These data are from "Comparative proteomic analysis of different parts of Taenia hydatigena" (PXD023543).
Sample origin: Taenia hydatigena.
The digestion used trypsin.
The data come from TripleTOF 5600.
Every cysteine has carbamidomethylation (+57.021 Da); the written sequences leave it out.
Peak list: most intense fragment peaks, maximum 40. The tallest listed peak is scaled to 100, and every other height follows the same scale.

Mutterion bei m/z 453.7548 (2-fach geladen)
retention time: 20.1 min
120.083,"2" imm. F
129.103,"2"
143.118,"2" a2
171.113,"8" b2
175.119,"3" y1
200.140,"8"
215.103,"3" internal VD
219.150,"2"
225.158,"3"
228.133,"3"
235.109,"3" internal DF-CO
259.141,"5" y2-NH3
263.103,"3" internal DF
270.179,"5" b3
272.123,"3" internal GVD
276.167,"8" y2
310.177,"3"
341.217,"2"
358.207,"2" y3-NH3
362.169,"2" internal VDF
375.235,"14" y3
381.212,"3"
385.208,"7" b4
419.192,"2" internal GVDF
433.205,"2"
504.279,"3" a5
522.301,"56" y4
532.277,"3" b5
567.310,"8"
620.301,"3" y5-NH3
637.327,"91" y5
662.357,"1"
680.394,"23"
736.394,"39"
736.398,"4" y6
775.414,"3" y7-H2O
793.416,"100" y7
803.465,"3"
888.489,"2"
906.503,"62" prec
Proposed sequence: LGVDFVTR
Probability correct: 0.99
PTMs: none
Molecular formula: C41H67N11O12
Error: -2.2 ppm
Explained intensity: 79%
Backbone bonds with an ion: 7 of 7
From protein: FABP domain-containing protein (TASK_LOCUS165, A0A0R3VSL6)
Observed mass: 905.495 Da
Residues the ladder does not order: none